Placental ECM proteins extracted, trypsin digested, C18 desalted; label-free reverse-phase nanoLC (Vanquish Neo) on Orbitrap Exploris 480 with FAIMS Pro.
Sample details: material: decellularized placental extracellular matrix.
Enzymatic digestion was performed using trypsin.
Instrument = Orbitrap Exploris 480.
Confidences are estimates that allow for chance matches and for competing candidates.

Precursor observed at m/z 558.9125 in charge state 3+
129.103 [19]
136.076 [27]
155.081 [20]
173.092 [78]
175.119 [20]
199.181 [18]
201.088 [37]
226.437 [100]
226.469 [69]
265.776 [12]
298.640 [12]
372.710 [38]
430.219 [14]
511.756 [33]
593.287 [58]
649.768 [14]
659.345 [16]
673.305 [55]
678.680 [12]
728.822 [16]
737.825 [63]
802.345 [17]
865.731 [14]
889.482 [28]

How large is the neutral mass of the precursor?
First m/z − 1.00728, then × 3: 1673.716 Da.

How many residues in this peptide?
13 residues in total.

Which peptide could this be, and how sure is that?
AEEC(cam)YYDENVARR [99%]

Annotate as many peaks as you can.
a2 (173.092); y11^2+ (737.825); y9^2+ (593.287); y10^2+ (673.305); y6^2+ (372.710); b2 (201.088); y8^2+ (511.756); Imm-Y (136.076); y1 (175.119); y12^2+ (802.345); y11-H2O^2+ (728.822)

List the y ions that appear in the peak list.
y1, y6, y8, y9, y10, y11 and y12.

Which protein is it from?
Laminin subunit alpha-2 (LAMA2, P24043), residues 350 to 362.

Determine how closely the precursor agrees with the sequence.
Calculation gives m/z 558.9107, hence an error of +3.2 ppm.

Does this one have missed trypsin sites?
1, located after R12.